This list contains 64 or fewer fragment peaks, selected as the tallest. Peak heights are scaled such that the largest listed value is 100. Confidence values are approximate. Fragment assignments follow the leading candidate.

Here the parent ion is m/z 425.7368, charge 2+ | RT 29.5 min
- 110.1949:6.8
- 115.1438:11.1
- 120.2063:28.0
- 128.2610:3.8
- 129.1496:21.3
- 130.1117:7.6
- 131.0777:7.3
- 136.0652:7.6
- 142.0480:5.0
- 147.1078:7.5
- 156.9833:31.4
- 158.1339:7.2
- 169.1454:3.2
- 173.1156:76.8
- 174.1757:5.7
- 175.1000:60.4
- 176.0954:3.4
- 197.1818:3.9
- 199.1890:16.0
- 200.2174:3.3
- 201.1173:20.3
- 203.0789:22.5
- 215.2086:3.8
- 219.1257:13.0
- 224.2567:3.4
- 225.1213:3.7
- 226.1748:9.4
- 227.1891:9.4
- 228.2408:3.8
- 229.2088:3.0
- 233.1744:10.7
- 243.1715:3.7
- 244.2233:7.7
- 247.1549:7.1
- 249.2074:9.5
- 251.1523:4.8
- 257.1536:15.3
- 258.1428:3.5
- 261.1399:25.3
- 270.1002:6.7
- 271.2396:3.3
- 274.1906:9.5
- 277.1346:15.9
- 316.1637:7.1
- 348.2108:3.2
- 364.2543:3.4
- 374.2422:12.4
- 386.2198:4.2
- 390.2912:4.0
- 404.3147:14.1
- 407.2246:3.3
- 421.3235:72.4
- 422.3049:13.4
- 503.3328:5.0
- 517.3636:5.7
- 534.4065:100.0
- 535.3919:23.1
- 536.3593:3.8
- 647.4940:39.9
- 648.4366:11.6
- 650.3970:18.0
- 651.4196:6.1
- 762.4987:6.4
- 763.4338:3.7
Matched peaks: y1 +K 147.1078, y3 +LN 374.2422, y6 +LFE 763.4338, b2 +SL 201.1173
Peptide call: SLFELNK 0.65
Observed mass: 849.459 Da

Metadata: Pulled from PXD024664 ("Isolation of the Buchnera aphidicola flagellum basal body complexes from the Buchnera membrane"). The sample is from Buchnera aphidicola str. APS (Acyrthosiphon pisum). Experimental condition: strain: APS (symbiont of Acyrthosiphon pisum); material: Buchnera cells isolated from pea aphids; host: Acyrthosiphon pisum line LSR1, 4th instar. The enzyme used for digestion was trypsin. MS instrument: Orbitrap Fusion.